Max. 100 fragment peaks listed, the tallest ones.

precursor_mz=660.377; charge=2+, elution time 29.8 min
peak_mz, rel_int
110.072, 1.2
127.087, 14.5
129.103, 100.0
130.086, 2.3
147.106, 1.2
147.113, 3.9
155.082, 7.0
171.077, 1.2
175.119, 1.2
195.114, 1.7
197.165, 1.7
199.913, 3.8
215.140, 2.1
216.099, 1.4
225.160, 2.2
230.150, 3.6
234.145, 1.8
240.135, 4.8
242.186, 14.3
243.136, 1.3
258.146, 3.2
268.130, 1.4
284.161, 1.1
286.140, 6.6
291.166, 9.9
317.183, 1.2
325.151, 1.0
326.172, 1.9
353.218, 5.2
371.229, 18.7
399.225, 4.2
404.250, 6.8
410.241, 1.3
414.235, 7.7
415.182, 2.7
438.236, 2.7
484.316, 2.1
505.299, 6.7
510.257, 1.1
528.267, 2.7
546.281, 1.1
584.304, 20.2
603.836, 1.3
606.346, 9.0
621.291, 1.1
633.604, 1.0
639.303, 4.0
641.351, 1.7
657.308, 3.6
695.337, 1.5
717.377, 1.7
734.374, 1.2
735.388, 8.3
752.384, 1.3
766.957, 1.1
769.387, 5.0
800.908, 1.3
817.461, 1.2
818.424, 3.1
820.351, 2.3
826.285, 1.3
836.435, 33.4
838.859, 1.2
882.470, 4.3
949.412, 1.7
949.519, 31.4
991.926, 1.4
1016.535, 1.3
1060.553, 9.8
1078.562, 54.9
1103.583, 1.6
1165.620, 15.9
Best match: LKEITETTIGSK 99%
Monoisotopic mass: 1318.7344 Da | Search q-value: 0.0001 | Precursor neutral mass: 1318.739 Da | Order not fixed by the main ion series: none
Explained peaks:
ion	m/z
y1	147.113
y2	234.145
y3	291.166
y4	404.250
y5	505.299
y6	606.346
y7	735.388
y8	836.435
y9	949.519
y10	1078.562
y11²⁺	603.836
b2	242.186
b3	371.229
b4	484.316
y1-H2O	129.103
y1-NH3	130.086
y7-H2O	717.377
y8-H2O	818.424
y10-H2O	1060.553
b2-NH3	225.160
b3-H2O	353.218
b7-H2O²⁺	399.225
internal-IT	215.140
internal-KE-CO	230.150
internal-KE-H2O	240.135
internal-EI	243.136
internal-KE	258.146

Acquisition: Taxon: Schistosoma mansoni. enzyme=trypsin.